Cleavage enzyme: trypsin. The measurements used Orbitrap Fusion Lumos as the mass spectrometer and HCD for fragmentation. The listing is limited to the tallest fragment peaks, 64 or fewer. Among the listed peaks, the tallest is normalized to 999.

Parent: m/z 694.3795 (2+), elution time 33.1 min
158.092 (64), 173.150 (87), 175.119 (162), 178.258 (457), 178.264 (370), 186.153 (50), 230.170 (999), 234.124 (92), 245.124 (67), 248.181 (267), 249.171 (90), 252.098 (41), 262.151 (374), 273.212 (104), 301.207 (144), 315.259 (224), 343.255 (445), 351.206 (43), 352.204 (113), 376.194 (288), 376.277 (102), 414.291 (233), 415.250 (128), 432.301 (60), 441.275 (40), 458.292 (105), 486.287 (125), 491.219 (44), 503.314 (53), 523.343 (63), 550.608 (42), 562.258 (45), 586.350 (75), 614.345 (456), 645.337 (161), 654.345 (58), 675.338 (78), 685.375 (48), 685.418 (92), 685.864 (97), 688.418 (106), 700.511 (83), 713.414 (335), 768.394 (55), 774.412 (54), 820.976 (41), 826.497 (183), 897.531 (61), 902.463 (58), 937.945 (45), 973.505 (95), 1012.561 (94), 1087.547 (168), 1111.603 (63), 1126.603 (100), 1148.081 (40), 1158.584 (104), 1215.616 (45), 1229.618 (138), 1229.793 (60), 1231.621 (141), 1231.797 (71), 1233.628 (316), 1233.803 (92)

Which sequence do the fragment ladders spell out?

The precursor at m/z 694.3795 with charge 2+ has a neutral mass of 1386.744 Da.

The y series goes from the C-terminus, and its starting value is water plus a proton (19.018):
y1 175.119: +156.101 = R
y2 262.151: +87.032 = S
y3 376.194: +114.043 = N
y4 491.219: +115.025 = maybe D
y5 562.258: +71.039 = A
y6 675.338: +113.080 = L/I
y7 774.412: +99.074 = V
y8 902.463: +128.051 = Q
y9 973.505: +71.042 = A
y10 1087.547: +114.042 = N
Between the last y ion and the whole peptide (MH+): 300.20 = A with the terminal +229.16

Start at 1.007 (a proton) and follow the b series from the N-terminus:
b1 301.207: +300.200 = A with the terminal +229.16
b2 415.250: +114.043 = N
b3 486.287: +71.037 = A
b4 614.345: +128.058 = Q
b5 713.414: +99.069 = V
b6 826.497: +113.083 = L/I
b7 897.531: +71.034 = A
b8 1012.561: +115.030 = maybe D
b9 1126.603: +114.042 = N
End of the b ladder to MH+ - H2O: 243.14 = a gap, perhaps R + S

The steps fix [+229.1629]-ANAQVLA[115.030 Da]NSR, where a mass stands for residues that they leave open. L stands for leucine or isoleucine, which have the same mass.

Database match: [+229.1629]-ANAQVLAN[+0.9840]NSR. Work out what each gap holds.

115.030 = N[+0.9840] (calculated 115.027)
Its calculated mass is 1386.742 Da, and the precursor gives 1386.744.

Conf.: 90%
Alternative assignments: [+229.1629]-ANAQVLANN[+0.9840]SR - 10%
Fragment assignments for the first candidate: {"y1": 175.12, "y2": 262.15, "y3": 376.19, "y4": 491.22, "y5": 562.26, "y6": 675.34, "y7": 774.41, "y8": 902.46, "y9": 973.51, "y10": 1087.55, "b1": 301.21, "b2": 415.25, "b3": 486.29, "b4": 614.35, "b5": 713.41, "b6": 826.50, "b7": 897.53, "b8": 1012.56, "b9": 1126.60, "y1-NH3": 158.09, "y2-NH3": 245.12, "a1": 273.21, "a3": 458.29, "a4": 586.35, "a5": 685.42, "p-H2O^2": 685.38, "p-NH3^2": 685.86, "tag ion": 230.17}